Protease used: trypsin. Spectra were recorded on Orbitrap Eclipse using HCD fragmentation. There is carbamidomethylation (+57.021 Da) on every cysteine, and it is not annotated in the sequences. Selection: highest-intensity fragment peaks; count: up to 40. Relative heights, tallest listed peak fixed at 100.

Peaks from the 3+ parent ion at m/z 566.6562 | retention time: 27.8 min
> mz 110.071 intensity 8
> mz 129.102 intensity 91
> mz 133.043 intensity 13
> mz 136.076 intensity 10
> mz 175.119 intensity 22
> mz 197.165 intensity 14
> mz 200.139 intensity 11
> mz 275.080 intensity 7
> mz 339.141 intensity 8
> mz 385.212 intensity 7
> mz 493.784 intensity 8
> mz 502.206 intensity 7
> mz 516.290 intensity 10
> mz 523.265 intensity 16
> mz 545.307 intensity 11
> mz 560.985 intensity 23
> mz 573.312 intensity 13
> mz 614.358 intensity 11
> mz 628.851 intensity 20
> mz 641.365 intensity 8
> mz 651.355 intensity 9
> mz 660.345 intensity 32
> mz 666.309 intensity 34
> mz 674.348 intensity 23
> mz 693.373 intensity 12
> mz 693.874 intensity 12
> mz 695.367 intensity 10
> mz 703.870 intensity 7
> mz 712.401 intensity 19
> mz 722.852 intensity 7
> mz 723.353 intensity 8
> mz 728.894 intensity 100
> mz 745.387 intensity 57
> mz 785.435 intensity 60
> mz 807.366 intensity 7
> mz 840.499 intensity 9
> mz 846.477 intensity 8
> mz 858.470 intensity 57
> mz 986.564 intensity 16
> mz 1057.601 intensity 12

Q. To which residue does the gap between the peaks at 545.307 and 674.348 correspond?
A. Between the peaks lies a gap of 129.041, matching glutamate (E), for which the residue mass is 129.043.

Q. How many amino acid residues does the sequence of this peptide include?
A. Number of residues: 15.

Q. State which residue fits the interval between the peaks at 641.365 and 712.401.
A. Subtraction gives 71.036, which matches the residue mass of alanine (A) (71.037).

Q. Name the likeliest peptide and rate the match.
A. KIAEAQAKLAEEQLR [confident]

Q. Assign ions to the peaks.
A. y(13)^2 = 728.894; y(14)^2 = 785.435; y(7) = 858.470; y(6) = 745.387; y(5) = 674.348; p-17^3 = 560.985; y(1) = 175.119; y(11)^2 = 628.851; b(7) = 712.401; y(8) = 986.564; y(9) = 1057.601; y(12)^2 = 693.373; y(12)^2 iso1 = 693.874; y(4) = 545.307; AK internal = 200.139; b(7)-17 = 695.367; b(8) = 840.499; b(6) = 641.365; y(8)^2 = 493.784; IAEA internal = 385.212

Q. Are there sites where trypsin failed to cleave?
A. Yes: after K1 and K8 (2 in all).

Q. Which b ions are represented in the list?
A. b6, b7 and b8.